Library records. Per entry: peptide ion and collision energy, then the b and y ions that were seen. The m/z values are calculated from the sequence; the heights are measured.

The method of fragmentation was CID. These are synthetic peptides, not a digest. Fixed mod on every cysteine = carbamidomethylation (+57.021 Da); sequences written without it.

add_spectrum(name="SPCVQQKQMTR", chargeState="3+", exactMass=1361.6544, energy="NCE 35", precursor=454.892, mz_array=[175.119,185.092,276.167,332.184,345.123,396.213,407.207,414.705,444.191,460.243,509.777,535.266,544.255,572.250,589.792,594.779,638.318,663.361,700.308,828.403], intensity_array=[0.025,0.062,0.038,0.050,0.025,0.038,0.125,0.025,0.075,0.025,0.375,0.175,0.025,0.038,1.000,0.013,0.163,0.025,0.038,0.025], annotation=["y1","b2","y2","y5++","b3","y6++","y3","b7++","b4","y7++","y8++","y4","b9++","b5","y9++","b10++","y10++","y5","b6","b7"])

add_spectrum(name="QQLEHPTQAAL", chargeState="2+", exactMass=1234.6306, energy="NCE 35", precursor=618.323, mz_array=[203.139,257.124,274.176,402.235,433.722,481.738,490.264,499.251,503.282,517.257,552.775,554.293,600.335,636.310,737.394,834.410,866.437,962.469,979.521,1033.506], intensity_array=[0.068,0.041,0.027,0.027,0.027,0.096,0.014,0.027,0.027,0.343,1.000,0.027,0.301,0.068,0.082,0.041,0.055,0.055,0.123,0.027], annotation=["y2","b2","y3","y4","y8++","b8++","y9++","b4","y5","b9++","b10++","y10++","y6","b5","y7","b7","y8","b8","y9","b9"])

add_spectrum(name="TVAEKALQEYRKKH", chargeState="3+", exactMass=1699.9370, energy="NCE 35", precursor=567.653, mz_array=[201.123,272.160,366.219,401.203,529.298,551.312,586.830,650.878,709.394,715.399,750.918,773.441,800.452,970.520], intensity_array=[0.040,0.010,0.060,0.020,0.020,0.020,0.070,0.050,0.050,0.090,0.810,1.000,0.020,0.020], annotation=["b2","b3","y5++","b4","b5","y8++","y9++","y10++","b12++","y11++","y12++","b13++","y13++","b9"])

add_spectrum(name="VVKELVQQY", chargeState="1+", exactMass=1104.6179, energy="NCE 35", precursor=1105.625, mz_array=[438.198,456.282,537.267,569.366,650.351,668.434,779.393,796.493,907.488,924.551,1006.557], intensity_array=[0.100,0.080,0.030,0.260,0.160,0.770,0.230,0.500,0.700,1.000,0.030], annotation=["y3","b4","y4","b5","y5","b6","y6","b7","y7","b8","y8"])

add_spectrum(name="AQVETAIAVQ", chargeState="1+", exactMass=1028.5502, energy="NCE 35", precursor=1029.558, mz_array=[600.299,602.351,713.383,784.420,883.488], intensity_array=[0.050,0.020,0.180,0.350,1.000], annotation=["b6","y6","b7","b8","b9"])

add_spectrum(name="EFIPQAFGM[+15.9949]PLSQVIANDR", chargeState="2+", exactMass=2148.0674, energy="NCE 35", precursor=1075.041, mz_array=[475.226,588.310,686.351,687.378,815.437,833.419,880.443,902.469,936.985,1037.476,1112.606,1247.613,1259.641,1316.663,1463.731,1534.768,1561.772,1674.856,1759.880], intensity_array=[0.050,0.030,0.010,0.030,0.030,0.030,1.000,0.040,0.080,0.070,0.150,0.010,0.020,0.100,0.060,0.030,0.020,0.040,0.020], annotation=["y4","y5","b6","y6","y7","b7","y16++","y8","y17++","b9","y10","b11","y11","y12","y13","y14","b14","b15","y16"])